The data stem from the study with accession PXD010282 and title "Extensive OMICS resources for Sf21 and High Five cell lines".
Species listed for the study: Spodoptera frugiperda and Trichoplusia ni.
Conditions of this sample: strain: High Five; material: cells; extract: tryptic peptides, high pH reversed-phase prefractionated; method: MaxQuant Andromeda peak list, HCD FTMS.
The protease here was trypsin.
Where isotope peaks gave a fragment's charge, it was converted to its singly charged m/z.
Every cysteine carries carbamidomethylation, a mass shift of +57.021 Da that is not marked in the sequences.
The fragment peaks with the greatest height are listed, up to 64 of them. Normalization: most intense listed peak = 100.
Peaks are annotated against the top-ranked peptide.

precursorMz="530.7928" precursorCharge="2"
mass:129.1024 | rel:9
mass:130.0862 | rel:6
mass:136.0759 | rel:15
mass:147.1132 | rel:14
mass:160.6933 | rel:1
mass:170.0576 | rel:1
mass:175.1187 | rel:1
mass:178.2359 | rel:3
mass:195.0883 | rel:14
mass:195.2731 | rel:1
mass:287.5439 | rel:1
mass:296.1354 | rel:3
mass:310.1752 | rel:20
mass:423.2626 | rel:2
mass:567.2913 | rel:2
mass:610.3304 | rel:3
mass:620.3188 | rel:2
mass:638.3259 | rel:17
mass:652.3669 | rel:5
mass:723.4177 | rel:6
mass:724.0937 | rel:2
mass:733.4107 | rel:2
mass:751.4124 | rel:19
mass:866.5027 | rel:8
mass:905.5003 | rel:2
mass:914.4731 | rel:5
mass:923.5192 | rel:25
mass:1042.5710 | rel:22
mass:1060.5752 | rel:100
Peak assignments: 147.1132 -> y1+; 310.1752 -> y2+; 423.2626 -> y3+; 652.3669 -> y6+; 866.5027 -> y8+; 923.5192 -> y9+; 195.0883 -> b2+; 296.1354 -> b3+; 567.2913 -> b6+; 638.3259 -> b7+; 751.4124 -> b8+; 914.4731 -> b9+; 129.1024 -> y1-H2O+; 130.0862 -> y1-NH3+; 905.5003 -> y9-H2O+; 620.3188 -> b7-H2O+; 610.3304 -> a7+; 723.4177 -> a8+; 1060.5752 -> precursor+; 136.0759 -> imm. Y
Top candidate: HGTITGAIYK
Certainty: high
Lower-ranked matches: -
PTMs: none
Chemical formula: C48H77N13O14
Calculated mass: 1059.5713 Da
Cleavages seen: 8 of 9
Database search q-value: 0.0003
Source protein: Late endosomal/lysosomal adaptor and MAPK and MTOR activator 5 (LOC113501108, A0A7E5WBZ9)
Measured neutral mass: 1059.571 Da